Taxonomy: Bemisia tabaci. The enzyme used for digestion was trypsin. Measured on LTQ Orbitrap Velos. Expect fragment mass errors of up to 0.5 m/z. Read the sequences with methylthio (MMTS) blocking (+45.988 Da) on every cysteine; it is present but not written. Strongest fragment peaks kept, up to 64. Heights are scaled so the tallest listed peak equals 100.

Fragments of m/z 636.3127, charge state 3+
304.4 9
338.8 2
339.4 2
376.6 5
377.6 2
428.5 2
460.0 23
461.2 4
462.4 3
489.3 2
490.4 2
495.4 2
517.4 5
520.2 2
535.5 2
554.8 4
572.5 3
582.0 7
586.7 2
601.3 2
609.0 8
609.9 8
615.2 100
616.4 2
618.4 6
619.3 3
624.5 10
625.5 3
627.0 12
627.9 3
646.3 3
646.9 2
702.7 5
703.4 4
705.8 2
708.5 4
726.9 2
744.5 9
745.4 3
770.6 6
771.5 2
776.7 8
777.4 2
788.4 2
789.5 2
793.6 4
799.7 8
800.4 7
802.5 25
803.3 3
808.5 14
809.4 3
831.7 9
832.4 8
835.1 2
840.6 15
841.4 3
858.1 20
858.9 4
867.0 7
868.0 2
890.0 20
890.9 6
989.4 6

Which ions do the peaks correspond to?
m/z 304.4: y2 +ER
m/z 520.2: y4 +SE
m/z 460.0: y7++ +LER
m/z 517.4: y8++ +D
m/z 582.0: y9++ +E
m/z 646.3: y10++ +E
m/z 840.6: y13++ +QM(+15.99)I
m/z 890.0: y14++ +V
m/z 989.4: b8
m/z 495.4: b8++
m/z 802.5: b13++
m/z 867.0: b14++ +E
m/z 858.1: b14-H2O++

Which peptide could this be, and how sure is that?
1. KVQM(+15.99)IEEDLERSEER	99%

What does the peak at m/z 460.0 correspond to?
The identity of the m/z 460.0 peak is y7++: the last 7 residues (LERSEER), charge 2+.